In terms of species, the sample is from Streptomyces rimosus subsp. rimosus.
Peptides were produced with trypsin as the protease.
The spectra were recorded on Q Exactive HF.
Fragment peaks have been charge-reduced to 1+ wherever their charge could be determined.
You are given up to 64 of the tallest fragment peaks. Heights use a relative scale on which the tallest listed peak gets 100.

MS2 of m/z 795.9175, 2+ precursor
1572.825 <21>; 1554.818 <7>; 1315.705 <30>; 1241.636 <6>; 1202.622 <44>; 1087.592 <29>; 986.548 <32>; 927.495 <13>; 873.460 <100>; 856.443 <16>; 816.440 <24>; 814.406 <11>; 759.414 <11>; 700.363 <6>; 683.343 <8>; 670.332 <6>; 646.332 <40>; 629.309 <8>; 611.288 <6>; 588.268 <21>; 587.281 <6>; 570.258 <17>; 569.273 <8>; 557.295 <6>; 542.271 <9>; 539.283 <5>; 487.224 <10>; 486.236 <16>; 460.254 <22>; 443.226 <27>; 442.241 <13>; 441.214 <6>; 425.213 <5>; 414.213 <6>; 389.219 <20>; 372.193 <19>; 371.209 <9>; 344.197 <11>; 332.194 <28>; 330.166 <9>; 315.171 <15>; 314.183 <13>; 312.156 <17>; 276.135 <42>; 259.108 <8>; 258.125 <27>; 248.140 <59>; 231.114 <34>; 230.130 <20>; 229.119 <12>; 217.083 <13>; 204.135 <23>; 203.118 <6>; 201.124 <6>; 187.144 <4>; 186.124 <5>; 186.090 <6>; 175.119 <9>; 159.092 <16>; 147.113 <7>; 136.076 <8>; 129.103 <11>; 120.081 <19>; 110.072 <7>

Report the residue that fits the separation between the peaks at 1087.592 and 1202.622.
Delta = 115.030; match: aspartate (D) (residue mass 115.027).

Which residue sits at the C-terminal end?
That is lysine (K).

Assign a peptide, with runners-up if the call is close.
QFIDTLGGLWQQGK [secure, 99%]

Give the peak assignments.
120.08 immonium F, 129.10 y1-H2O, 147.11 y1, 159.09 immonium W, 186.12 y2-H2O, 201.12 internal ID-CO, 204.14 y2, 217.08 internal DT, 229.12 internal ID, 248.14 a2, 258.13 b2-H2O, 259.11 b2-NH3, 276.14 b2, 312.16 internal IDT-H2O, 314.18 y3-H2O, 315.17 y3-NH3, 330.17 internal IDT, 332.19 y3, 371.21 b3-H2O, 372.19 b3-NH3, 389.22 b3, 414.21 internal GGLW, 442.24 y4-H2O, 443.23 y4-NH3, 460.25 y4, 486.24 b4-H2O, 487.22 b4-NH3, 587.28 b5-H2O, 588.27 b5-NH3, 629.31 y5-NH3, 646.33 y5, 700.36 b6-H2O, 759.41 y6, 814.41 b8-H2O, 816.44 y7, 873.46 y8, 927.50 b9-H2O, 986.55 y9, 1087.59 y10, 1202.62 y11, 1241.64 b11-H2O, 1315.71 y12